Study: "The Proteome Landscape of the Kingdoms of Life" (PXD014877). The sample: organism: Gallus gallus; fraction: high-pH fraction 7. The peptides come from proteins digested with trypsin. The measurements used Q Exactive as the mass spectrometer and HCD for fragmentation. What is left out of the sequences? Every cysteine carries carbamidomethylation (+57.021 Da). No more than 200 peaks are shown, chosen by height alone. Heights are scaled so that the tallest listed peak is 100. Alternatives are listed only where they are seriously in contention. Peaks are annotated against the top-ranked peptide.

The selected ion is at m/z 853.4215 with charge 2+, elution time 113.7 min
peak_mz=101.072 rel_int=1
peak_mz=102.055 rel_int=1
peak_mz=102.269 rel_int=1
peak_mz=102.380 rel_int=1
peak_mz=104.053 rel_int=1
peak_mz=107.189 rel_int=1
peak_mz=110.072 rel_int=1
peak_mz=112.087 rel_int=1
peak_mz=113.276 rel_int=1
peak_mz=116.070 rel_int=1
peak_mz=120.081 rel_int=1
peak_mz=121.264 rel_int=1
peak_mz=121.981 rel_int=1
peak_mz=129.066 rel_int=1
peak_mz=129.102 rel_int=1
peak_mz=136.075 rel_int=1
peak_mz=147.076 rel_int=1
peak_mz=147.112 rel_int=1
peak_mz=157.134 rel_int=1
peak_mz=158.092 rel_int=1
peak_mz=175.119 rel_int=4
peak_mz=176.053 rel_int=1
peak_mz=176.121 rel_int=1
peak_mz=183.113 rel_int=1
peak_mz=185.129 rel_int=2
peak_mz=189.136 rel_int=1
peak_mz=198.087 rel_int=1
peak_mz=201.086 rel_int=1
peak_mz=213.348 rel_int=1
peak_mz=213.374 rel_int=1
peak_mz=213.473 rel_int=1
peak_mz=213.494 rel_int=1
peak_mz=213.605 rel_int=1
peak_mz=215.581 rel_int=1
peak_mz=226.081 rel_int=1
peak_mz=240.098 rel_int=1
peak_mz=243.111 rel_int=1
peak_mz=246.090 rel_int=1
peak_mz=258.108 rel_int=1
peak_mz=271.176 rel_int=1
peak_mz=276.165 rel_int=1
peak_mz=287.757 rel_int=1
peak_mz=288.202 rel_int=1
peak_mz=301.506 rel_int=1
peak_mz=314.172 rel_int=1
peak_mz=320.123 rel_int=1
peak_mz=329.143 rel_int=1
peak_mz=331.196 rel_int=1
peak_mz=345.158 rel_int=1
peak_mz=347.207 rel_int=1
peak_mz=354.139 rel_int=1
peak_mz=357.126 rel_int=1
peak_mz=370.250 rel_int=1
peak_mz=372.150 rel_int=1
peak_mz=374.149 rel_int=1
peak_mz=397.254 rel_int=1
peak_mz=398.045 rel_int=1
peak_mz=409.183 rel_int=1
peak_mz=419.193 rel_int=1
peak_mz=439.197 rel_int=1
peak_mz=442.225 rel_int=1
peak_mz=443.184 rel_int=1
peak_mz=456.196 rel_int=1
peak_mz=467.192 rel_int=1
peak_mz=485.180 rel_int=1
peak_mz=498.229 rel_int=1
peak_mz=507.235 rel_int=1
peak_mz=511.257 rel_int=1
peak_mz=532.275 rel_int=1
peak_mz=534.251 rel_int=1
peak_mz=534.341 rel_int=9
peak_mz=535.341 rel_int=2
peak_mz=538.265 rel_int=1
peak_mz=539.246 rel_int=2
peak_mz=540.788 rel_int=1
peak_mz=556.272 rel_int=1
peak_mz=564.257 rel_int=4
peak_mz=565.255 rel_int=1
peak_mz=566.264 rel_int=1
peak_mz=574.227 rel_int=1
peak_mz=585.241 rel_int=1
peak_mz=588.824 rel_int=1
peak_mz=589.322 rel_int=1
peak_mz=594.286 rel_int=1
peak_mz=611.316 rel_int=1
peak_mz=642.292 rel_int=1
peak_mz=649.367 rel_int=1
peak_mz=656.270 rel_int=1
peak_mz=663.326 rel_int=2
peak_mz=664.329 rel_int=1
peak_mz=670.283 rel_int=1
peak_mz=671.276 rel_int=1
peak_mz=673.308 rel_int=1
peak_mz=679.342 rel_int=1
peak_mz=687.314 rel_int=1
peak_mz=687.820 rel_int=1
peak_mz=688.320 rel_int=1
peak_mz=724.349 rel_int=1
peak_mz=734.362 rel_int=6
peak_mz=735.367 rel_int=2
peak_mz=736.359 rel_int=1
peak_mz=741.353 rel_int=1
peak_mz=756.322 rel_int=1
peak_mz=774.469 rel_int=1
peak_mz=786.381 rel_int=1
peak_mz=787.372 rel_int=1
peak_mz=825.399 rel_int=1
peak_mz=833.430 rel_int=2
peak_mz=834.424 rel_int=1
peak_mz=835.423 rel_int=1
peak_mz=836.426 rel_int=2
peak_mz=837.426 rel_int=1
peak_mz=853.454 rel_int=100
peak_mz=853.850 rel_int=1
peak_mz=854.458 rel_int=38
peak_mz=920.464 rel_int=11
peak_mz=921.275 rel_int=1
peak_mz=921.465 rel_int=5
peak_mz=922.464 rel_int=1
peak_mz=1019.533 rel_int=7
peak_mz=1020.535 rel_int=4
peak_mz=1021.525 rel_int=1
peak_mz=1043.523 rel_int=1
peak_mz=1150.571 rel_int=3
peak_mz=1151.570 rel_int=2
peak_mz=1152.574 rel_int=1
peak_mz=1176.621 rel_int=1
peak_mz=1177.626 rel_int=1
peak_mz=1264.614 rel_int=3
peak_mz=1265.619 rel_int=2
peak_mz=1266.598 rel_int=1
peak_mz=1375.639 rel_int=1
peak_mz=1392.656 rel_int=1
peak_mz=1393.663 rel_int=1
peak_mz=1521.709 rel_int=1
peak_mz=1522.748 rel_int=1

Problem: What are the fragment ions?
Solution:
m/z 175.119: y1
m/z 276.165: y2
m/z 347.207: y3
m/z 507.235: y4
m/z 564.257: y5
m/z 663.326: y6
m/z 734.362: y7
m/z 833.430: y8
m/z 920.464: y9
m/z 1019.533: y10
m/z 1150.571: y11
m/z 1264.614: y12
m/z 1521.709: y14
m/z 185.129: b2
m/z 314.172: b3
m/z 442.225: b4
m/z 556.272: b5
m/z 687.314: b6
m/z 786.381: b7
m/z 1043.523: b10
m/z 158.092: y1-NH3
m/z 1375.639: y13-NH3
m/z 538.265: b5-H2O
m/z 539.246: b5-NH3
m/z 670.283: b6-NH3
m/z 157.134: a2
m/z 201.086: int(AE)
m/z 240.098: int(EQ-H2O)
m/z 243.111: int(QN)
m/z 246.090: int(NM)
m/z 258.108: int(EQ)
m/z 329.143: int(AEQ)
m/z 345.158: int(NMV)
m/z 354.139: int(EQN-H2O)
m/z 372.150: int(EQN)
m/z 374.149: int(QNM)
m/z 101.072: immonium Q
m/z 102.055: immonium E
m/z 104.053: immonium M
m/z 112.087: immonium R-NH3
m/z 176.121: y1 13C
m/z 664.329: y6 13C
m/z 688.320: b6 13C
m/z 735.367: y7 13C
m/z 921.465: y9 13C
m/z 922.464: y9 13C2
m/z 1020.535: y10 13C
m/z 1151.570: y11 13C
m/z 1152.574: y11 13C2
m/z 1265.619: y12 13C

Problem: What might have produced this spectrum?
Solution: IAEQNMVSVAVGCATR
Conf.: secure, 99%
Lower-ranked matches: nothing close

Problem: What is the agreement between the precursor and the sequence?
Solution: We calculate m/z 853.4216, so the error is -0.2 ppm.

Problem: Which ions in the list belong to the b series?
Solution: b2, b3, b4, b5, b6, b7 and b10.

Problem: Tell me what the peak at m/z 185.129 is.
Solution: The ion b2 gives the peak at m/z 185.129; it corresponds to the first 2 residues (IA), charge 1+.